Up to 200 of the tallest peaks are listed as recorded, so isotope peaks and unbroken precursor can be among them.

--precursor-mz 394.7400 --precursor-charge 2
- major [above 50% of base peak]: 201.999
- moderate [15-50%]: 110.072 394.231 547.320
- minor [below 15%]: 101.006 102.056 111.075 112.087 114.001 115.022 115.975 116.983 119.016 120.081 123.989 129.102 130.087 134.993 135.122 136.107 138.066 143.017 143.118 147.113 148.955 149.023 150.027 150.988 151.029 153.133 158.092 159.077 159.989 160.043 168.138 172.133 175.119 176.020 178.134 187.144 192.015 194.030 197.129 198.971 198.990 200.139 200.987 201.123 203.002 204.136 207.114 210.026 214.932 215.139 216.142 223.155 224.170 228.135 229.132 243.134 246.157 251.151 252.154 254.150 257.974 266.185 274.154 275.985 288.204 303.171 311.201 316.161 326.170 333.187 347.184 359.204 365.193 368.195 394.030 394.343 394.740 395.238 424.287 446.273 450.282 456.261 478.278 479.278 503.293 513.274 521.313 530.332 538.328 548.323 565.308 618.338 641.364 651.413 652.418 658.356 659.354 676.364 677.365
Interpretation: HLNLSAK[Label:13C(6)]
Reliability: 0.99
Elemental formula: C28[13C]6H59N11O10 | Error: +0.9 ppm | Bond coverage: 6 of 6 | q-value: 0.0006 | Source protein: Rho GTPase activating protein 42 (Arhgap42, A0A1L1SSL0) | Measured neutral mass: 787.465 Da | Order taken from the database: none
Ion assignments: immonium H = 110.072, immonium H isotope = 111.075, y1-18 = 135.122, y1-17 = 136.107, y1 = 153.133, y4-17^2 = 204.136, a2 = 223.155, y2 = 224.170, b2 = 251.151, b2 isotope = 252.154, b5-18^2 = 274.154, y3 = 311.201, b3-18 = 347.184, b3 = 365.193, p^2 = 394.740, y4 = 424.287, a4 = 450.282, b4 = 478.278, b4 isotope = 479.278, y5 = 538.328, b5 = 565.308, b6-18 = 618.338, y6 = 651.413, y6 isotope = 652.418

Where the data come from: The origin of the sample is Mus musculus. Digested with trypsin. The mass spectrometer used was LTQ Orbitrap Velos, with HCD as the fragmentation method.